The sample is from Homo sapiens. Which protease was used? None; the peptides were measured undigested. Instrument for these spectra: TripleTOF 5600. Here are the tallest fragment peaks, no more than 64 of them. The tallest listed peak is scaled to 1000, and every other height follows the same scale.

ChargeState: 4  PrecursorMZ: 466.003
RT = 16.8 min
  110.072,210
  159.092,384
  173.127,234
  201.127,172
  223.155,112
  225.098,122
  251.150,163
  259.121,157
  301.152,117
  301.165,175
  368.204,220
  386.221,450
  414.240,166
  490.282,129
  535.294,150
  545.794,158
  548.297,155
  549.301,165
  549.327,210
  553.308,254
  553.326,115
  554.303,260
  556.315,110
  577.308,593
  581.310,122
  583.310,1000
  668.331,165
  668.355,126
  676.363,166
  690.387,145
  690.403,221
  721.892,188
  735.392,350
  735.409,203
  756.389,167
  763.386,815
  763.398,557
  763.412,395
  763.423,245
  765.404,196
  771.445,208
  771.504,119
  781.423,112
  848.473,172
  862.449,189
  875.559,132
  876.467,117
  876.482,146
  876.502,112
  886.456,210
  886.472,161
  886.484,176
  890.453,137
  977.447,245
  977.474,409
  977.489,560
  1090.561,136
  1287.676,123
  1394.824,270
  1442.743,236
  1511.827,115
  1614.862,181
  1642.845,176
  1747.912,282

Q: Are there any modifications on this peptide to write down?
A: No.

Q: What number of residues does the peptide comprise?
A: Residues: 16.

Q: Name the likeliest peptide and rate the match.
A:
1. LSGRLYWVDSKLHSIS: firm

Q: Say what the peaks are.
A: {"110.07": "immonium H", "159.09": "immonium W", "173.13": "a2", "201.13": "b2", "301.17": "internal-SGR", "386.22": "y7++", "414.24": "b4", "490.28": "internal-GRLY", "535.29": "y13+++", "545.79": "b9++", "548.30": "b14+++", "554.30": "y14+++", "556.32": "y5", "577.31": "y10-H2O++", "583.31": "y15+++", "690.39": "b6", "771.45": "y7", "848.47": "a7", "876.47": "b7", "886.46": "y8", "1090.56": "b9", "1287.68": "b11-H2O", "1614.86": "a14", "1642.85": "b14", "1747.91": "y15"}

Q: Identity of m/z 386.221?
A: The m/z 386.221 peak is y7++, meaning the last 7 residues (SKLHSIS), charge 2+.

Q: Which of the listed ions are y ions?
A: y5, y7, y8, y13, y14 and y15.